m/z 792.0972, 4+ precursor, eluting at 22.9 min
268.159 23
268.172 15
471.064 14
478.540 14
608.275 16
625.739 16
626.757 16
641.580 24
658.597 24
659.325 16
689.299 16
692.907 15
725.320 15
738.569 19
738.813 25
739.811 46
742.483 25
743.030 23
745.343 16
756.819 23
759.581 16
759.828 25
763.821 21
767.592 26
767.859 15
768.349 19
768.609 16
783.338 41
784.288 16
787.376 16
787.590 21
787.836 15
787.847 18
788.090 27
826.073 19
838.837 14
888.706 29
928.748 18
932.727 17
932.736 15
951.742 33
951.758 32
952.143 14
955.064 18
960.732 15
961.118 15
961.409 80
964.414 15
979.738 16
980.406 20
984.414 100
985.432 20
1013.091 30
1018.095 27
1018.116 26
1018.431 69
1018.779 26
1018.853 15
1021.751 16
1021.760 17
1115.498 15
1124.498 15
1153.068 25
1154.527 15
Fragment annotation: 626.757: y9²⁺, 658.597: y16³⁺, 745.343: b14²⁺, 763.821: y26⁴⁺, 767.592: prec-H3PO4⁴⁺, 787.590: prec-H2O⁴⁺, 787.836: prec-NH3⁴⁺, 787.847: prec-H2O⁴⁺ M+1, 788.090: prec-NH3⁴⁺ M+1, 838.837: y13²⁺, 888.706: y22³⁺, 960.732: y24³⁺, 984.414: y25³⁺, 1018.095: y26³⁺, 1018.431: y26³⁺ M+1, 1115.498: y19-H3PO4²⁺, 1154.527: y9-H3PO4
Proposed peptide: LTASEQAHPQEPAESAHEPRLS[+79.9663]AEY[+79.9663]EK
How sure: 0.85
Modifications: phosphorylation on S22 and phosphorylation on Y25 | Precursor error: +3.4 ppm | Backbone bonds with an ion: 7 of 26 | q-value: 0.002 | Measured neutral mass: 3164.360 Da | Residues whose order the peaks leave open: S4-E5, Q6-E11, P12-E14, S15-E18, P19-K27

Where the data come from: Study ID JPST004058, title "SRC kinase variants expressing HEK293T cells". The sample is from Homo sapiens. Sample details: strain: HEK293T; material: cell lysate; extract: TiO2 phosphopeptide enrichment. Digestion was done with trypsin.